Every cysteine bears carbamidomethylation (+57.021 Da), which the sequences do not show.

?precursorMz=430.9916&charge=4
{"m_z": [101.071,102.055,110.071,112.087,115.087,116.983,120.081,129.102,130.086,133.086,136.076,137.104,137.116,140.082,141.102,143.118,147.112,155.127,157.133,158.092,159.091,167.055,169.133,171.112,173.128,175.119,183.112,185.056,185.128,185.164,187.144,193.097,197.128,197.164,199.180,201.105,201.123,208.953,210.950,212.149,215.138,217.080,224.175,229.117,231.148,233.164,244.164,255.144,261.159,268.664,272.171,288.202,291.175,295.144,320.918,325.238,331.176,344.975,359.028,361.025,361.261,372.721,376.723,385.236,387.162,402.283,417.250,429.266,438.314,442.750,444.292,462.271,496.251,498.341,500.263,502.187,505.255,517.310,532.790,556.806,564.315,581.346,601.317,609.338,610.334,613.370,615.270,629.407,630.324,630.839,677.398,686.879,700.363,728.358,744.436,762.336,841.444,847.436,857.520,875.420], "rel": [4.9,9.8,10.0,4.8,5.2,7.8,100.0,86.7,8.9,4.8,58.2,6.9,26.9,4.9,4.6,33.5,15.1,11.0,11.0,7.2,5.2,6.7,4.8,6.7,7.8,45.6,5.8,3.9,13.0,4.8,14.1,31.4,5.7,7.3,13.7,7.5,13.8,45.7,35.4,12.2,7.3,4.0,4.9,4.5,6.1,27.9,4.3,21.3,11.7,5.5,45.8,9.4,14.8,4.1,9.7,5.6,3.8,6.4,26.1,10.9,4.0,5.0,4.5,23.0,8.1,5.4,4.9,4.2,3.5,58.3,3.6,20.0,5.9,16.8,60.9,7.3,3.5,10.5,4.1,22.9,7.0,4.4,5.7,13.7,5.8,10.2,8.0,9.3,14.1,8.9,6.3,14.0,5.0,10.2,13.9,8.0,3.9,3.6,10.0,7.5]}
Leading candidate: GYKLFLDDRDLLPR
Confidence in the match: almost certain, 99%
Runners-up: none close
Cleavages seen: 10 of 13; Protein: Single Ig IL-1-related receptor (SIGIRR, Q6IA17); Organism: Homo sapiens; Residues the ladder does not order: G1-K3
Fragment annotation: 112.087 -> imm. R-NH3; 120.081 -> imm. F; 136.076 -> imm. Y; 158.092 -> y1-NH3; 175.119 -> y1; 193.097 -> a2; 201.123 -> internal LD-CO; 229.117 -> internal LD; 233.164 -> internal LF-CO; 255.144 -> y2-NH3; 261.159 -> internal LF; 272.171 -> y2; 331.176 -> b3-H2O; 376.723 -> y6-NH3²⁺; 385.236 -> y6²⁺; 387.162 -> internal DDR; 442.750 -> y7²⁺; 462.271 -> b4; 498.341 -> y4; 500.263 -> y8²⁺; 502.187 -> internal DDRD; 556.806 -> y9²⁺; 581.346 -> a5; 609.338 -> b5; 613.370 -> y5; 686.879 -> y11²⁺

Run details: organism=Homo sapiens. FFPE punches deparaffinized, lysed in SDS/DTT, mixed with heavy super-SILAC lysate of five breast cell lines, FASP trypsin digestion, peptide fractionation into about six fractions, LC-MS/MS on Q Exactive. Recorded for this sample: material: breast tumour tissue (FFPE) spiked with super-SILAC mix. The peptides come from proteins digested with trypsin. Which fragmentation method? HCD.